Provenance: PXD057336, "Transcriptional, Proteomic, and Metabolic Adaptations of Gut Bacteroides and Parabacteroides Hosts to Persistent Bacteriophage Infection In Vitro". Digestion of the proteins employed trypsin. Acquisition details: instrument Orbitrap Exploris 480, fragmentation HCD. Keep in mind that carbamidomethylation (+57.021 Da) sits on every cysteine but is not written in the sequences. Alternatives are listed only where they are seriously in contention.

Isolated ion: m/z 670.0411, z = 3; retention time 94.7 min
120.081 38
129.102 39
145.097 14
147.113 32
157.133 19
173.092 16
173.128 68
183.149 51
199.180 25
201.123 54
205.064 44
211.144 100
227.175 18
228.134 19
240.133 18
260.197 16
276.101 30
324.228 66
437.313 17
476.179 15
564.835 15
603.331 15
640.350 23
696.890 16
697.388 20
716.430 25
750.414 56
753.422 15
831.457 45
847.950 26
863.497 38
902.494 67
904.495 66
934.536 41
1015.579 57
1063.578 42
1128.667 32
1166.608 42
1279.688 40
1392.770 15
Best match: TVLSTIKEEDIEKLFSR (60%)
Identified fragments:
F immonium 120.081
a2+ 173.128
b2+ 201.123
y15+++ 603.331
y14++ 847.950
y15++ 904.495
Probably co-isolated: M(ox)GAEAIYDLLAR, charge 2, m/z 669.84; its peaks: b2+ 205.064, b3+ 276.101, b5+ 476.179, y6+ 750.414, y7+ 863.497, y8+ 934.536, y9+ 1063.578